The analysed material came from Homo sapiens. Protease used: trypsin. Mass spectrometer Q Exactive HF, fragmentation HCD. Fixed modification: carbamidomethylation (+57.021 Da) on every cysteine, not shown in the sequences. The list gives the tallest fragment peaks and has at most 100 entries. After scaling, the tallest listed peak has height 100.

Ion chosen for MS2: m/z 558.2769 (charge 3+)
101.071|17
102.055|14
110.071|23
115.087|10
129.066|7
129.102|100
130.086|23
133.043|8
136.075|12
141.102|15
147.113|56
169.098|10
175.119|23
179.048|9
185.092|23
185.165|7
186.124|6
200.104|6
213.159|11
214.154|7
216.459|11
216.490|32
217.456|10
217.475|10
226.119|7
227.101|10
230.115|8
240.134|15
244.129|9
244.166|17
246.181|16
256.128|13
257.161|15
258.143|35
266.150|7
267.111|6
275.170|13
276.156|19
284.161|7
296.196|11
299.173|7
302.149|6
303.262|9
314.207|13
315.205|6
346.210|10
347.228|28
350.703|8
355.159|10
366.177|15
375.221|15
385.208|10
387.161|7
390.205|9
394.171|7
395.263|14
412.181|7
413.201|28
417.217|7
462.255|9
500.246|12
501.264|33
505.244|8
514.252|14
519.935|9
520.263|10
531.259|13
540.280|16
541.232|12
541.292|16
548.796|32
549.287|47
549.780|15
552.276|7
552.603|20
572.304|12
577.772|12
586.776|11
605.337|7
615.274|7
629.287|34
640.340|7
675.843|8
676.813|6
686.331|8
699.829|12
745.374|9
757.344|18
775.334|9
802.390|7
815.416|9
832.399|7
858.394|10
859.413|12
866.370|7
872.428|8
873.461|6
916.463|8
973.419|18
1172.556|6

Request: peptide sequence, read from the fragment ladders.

The precursor sits at m/z 558.2769 with charge 3+, so the neutral mass is 1671.809 Da.

Stepping through the y ions from the C-terminus, beginning from water plus a proton (19.018):
y1 147.113: +128.095 = K
y2 275.170: +128.057 = Q
y4 501.264: +226.094 = tentatively E + P, order unknown
y5 572.304: +71.040 = A
y7 815.416: +243.112 = tentatively D + K, or G + W, order unknown
y8 916.463: +101.047 = T
The last y ion falls 756.35 short of MH+, which corresponds to a gap that this step does not resolve

b series, N-terminal end first, starting from the mass of a proton (1.007):
b(n) 387.161: +386.154 = a gap that this step does not resolve
b(n) 500.246: +113.085 = L/I
b(n) 629.287: +129.041 = E
b(n) 757.344: +128.057 = Q
b(n) 858.394: +101.050 = T
b(n) 973.419: +115.025 = D
b(n) 1172.556: +199.137 = tentatively A + K, order unknown

The complement of y 572.304 lies 128.10 from b 973.419: K

These singly charged ions give only part of the sequence: {386.154}LEQTDKA{226.094}QK. Leu and Ile weigh the same, so both are written L.

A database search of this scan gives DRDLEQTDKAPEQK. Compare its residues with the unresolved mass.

Gap 386.154 -> DRD (386.155)
Gap 226.094 -> PE (226.095)
The whole peptide comes to 1671.806 Da, against 1671.809 measured.

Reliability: 99%
Peak annotations: 129.102 = y1-H2O, 147.113 = y1, 258.143 = y2-NH3, 629.287 = b5, 501.264 = y4, 130.086 = y1-NH3, 552.603 = parent-NH3+++, 757.344 = b6, 973.419 = b8, 101.071 = Q immonium, 257.161 = y2-H2O, 514.252 = y9-NH3++, 102.055 = E immonium, 275.170 = y2, 572.304 = y5, 500.246 = b4, 577.772 = b10-H2O++, 699.829 = b12++, 586.776 = b10++, 355.159 = internal-PEQ, 858.394 = b7, 519.935 = y13+++, 815.416 = y7, 350.703 = y6++, 916.463 = y8, 552.276 = parent-H2O+++, 387.161 = b3, 1172.556 = b10